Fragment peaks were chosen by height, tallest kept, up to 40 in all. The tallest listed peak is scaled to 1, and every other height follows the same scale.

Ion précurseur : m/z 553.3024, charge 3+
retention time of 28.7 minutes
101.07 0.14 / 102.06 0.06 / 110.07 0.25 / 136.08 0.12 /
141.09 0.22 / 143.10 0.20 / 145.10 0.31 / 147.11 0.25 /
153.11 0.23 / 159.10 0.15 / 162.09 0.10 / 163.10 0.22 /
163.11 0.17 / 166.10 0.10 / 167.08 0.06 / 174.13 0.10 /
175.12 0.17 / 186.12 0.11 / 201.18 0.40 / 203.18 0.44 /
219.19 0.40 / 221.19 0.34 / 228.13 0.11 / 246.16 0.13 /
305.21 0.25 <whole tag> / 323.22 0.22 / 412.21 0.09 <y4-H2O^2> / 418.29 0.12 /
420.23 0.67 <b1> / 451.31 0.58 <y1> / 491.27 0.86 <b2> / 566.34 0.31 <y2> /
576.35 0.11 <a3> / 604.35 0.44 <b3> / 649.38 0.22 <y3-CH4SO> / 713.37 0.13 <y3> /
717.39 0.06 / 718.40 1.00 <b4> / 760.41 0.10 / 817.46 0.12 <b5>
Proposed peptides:
#1 (itraq8)-DALNVQM(ox)DK(itraq8): 0.99
Mods: an iTRAQ 8-plex tag on the N-terminus, oxidation on M7 and an iTRAQ 8-plex tag on K9
Formula: C56[13C]14H120N18[15N]2O23S
Calculated monoisotopic mass: 1656.8966 Da
Error: -6.8 ppm
Explained intensity: 47%
Cleavages seen: 8 of 8
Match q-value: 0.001
Neutral mass: 1656.885 Da
Order not shown by the fragments: none

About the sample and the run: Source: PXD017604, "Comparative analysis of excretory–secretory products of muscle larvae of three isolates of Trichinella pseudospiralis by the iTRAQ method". Sampled organism(s): Trichinella pseudospiralis. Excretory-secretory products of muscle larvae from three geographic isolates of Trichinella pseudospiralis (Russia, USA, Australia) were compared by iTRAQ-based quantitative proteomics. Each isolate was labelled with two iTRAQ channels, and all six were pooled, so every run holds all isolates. Proteolytic enzyme: trypsin. Spectra were acquired on Q Exactive.